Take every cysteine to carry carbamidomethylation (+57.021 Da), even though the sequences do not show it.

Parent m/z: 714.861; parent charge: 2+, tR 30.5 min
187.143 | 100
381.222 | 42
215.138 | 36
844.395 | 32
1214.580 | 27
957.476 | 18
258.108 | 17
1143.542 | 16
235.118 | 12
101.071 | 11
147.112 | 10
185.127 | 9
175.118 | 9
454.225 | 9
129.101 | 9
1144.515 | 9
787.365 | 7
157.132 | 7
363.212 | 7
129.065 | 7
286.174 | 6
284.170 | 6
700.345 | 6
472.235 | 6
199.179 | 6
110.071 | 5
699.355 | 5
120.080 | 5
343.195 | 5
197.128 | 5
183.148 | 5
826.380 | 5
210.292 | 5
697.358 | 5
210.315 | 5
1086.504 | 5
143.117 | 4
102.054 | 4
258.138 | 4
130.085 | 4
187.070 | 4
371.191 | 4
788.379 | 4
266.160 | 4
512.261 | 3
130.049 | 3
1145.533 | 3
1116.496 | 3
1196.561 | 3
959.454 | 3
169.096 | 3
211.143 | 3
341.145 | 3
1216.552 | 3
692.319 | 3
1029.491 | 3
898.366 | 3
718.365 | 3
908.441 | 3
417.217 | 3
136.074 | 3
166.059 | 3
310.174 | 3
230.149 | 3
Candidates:
  TIAGEIGSSTMPHK	99%
Modified residues: none
Elemental formula: C60H101N17O21S
Calculated monoisotopic mass: 1427.7079 Da
Matched intensity: 80%
Bond coverage: 11 of 13
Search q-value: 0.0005
Neutral mass: 1427.707 Da
Order not fixed by the main ion series: T1-I2, S9-T10
Marked peaks: {"147.112": "y1", "284.170": "y2", "381.222": "y3", "512.261": "y4", "700.345": "y6", "787.365": "y7", "844.395": "y8", "957.476": "y9", "1086.504": "y10", "1143.542": "y11", "1214.580": "y12", "215.138": "b2", "286.174": "b3", "343.195": "b4", "472.235": "b5", "1145.533": "b12", "129.101": "y1-H2O", "130.085": "y1-NH3", "266.160": "y2-H2O", "363.212": "y3-H2O", "826.380": "y8-H2O", "1196.561": "y12-H2O", "197.128": "b2-H2O", "454.225": "b5-H2O", "187.143": "a2", "101.071": "internal AG-CO", "129.065": "internal AG", "157.132": "internal IA-CO", "185.127": "internal IA", "187.070": "internal GE", "235.118": "internal PH", "258.108": "internal AGE", "371.191": "internal IAGE", "102.054": "imm. E", "110.071": "imm. H"}

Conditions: The peptides come from proteins digested with trypsin. Note that the instrument was Q Exactive HF-X.